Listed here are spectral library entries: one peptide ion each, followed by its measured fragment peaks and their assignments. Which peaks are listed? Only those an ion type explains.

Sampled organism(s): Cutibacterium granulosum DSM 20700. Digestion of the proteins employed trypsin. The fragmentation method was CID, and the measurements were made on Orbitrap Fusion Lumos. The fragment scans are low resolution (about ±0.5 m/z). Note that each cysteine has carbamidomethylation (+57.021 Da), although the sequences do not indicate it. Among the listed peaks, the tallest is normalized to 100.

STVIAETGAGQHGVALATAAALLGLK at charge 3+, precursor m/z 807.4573
• (317.32) 49 "y3"
• (430.26) 25 "y4"
• (543.43) 51 "y5"
• (614.47) 100 "y6"
• (655.10) 36 "b14++"
• (681.44) 21 "b15-H2O++"
• (685.52) 75 "y7"
• (690.59) 62 "b15++"
• (756.54) 72 "y8"
• (757.64) 19 "y8 iso1"
• (759.49) 19 "b8"
• (782.75) 55 "b17++"
• (833.07) 22 "b18++"
• (857.61) 87 "y9"
• (858.61) 39 "y9 iso1"
• (868.60) 22 "b19++"
• (910.67) 40 "y20++ or y10-H2O"
• (1023.78) 21 "y11-H2O"
• (1043.65) 27 "b23-H2O++"
• (1081.46) 38 "b24++"
• (1112.72) 19 "y12"
Confidence: very high, 99%

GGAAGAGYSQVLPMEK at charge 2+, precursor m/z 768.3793
• (367.21) 3 "b6-H2O"
• (385.20) 4 "b6"
• (424.24) 3 "b7-H2O"
• (504.30) 100 "y4"
• (505.30) 31 "y4 iso1"
• (577.33) 3 "a8"
• (587.33) 8 "b8-H2O"
• (588.32) 4 "b8-H2O iso1"
• (605.34) 3 "b8"
• (617.36) 17 "y5"
• (618.39) 7 "y5 iso1"
• (716.50) 5 "y6"
• (759.71) 20 "prec-H2O++"
• (820.45) 3 "b10"
• (844.49) 5 "y7"
• (845.47) 3 "y7 iso1"
• (901.50) 3 "b11-H2O"
• (919.46) 10 "b11"
• (920.46) 6 "b11 iso1"
• (931.55) 12 "y8"
• (932.58) 8 "y8 iso1"
• (1014.61) 14 "b12-H2O"
• (1015.61) 10 "b12-H2O iso1"
• (1032.61) 56 "b12"
• (1033.61) 38 "b12 iso1"
• (1094.65) 5 "y9"
• (1151.65) 13 "y10"
• (1152.66) 12 "y10 iso1"
Confidence: very high, 99%